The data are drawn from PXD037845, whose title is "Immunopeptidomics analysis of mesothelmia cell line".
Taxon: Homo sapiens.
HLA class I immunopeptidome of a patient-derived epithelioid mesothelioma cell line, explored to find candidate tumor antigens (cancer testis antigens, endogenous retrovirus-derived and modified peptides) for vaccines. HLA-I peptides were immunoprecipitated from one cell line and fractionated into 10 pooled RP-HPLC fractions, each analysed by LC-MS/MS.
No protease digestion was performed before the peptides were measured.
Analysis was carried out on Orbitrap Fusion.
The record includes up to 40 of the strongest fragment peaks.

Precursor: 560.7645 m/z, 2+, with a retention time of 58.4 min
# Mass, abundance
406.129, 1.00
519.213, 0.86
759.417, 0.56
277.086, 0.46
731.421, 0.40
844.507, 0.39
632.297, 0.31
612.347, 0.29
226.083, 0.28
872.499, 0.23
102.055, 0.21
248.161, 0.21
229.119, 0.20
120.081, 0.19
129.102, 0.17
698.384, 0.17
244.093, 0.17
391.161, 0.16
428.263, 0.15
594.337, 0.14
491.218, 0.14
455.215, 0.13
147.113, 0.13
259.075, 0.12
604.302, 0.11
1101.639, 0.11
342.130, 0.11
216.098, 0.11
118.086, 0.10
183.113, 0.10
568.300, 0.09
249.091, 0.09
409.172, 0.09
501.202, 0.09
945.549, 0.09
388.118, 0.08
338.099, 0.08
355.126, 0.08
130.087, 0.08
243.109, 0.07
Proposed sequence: M[Oxidation]EELLQNEV (0.99)
PTMs: oxidation on M1
Formula: C46H77N11O19S
Monoisotopic mass: 1119.5118 Da
Precursor error: +2.4 ppm
Matched intensity: 55%
Observed mass: 1119.514 Da
Residues the ladder does not order: M1-E2, Q6-E8
Peaks accounted for: y1 = 118.086, b2 = 277.086, b3 = 406.129, b4 = 519.213, b5 = 632.297, y2-H2O = 229.119, b2-H2O = 259.075, b3-CH4SO = 342.130, b3-H2O = 388.118, b4-CH4SO = 455.215, b4-H2O = 501.202, b5-CH4SO = 568.300, a2 = 249.091, a4 = 491.218, a5 = 604.302, internal NE-CO = 216.098, internal NE-H2O = 226.083, internal QN = 243.109, internal NE = 244.093, imm(E) = 102.055
Probably co-isolated: RTAVPSFLTK, charge 2, m/z 560.33; its peaks: y1 = 147.113, y2 = 248.161, b4 = 428.263, b6 = 612.347, b7 = 759.417, b8 = 872.499